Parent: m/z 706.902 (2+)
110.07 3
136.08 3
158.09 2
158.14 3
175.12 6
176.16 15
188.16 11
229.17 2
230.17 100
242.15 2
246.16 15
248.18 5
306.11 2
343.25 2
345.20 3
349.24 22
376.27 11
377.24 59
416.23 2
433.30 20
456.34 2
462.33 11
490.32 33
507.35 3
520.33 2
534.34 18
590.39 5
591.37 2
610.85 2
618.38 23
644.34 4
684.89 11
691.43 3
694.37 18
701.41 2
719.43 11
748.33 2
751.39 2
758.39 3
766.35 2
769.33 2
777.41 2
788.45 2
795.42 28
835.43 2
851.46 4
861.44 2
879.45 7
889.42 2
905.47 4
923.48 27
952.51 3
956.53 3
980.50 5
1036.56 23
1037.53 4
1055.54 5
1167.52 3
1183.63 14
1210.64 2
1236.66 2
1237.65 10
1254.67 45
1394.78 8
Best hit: [TMT6plex]-FIQTC[Carbamidomethyl]TGK[TMT6plex]
Confidence: very high
Molecular formula: C57[13C]8H107N13[15N]2O17S
Explained intensity: 68%
Bonds covered: 7 of 7
Precursor neutral mass: 1411.789 Da
Order not shown by the fragments: none
Ions assigned: 230.17 cleaved tag | 377.24 b1 | 490.32 b2 | 795.42 y5 | 923.48 y6 | 618.38 b3 | 1036.56 y7 | 349.24 a1 | 433.30 y2 | 694.37 y4 | 534.34 y3 | 462.33 a2 | 376.27 y1 | 719.43 b4 | 879.45 b5 | 980.50 b6 | 590.39 a3 | 905.47 y6-H2O | 851.46 a5 | 1037.53 b7 | 691.43 a4 | 952.51 a6 | 242.15 internal IQ | 701.41 b4-H2O | 777.41 y5-H2O

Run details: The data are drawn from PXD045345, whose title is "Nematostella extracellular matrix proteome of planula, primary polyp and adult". This sample is of Nematostella vectensis origin. Experimental condition: material: decellularized mesoglea (extracellular matrix). The digesting enzyme was trypsin. Measurements were performed with Q Exactive as the instrument.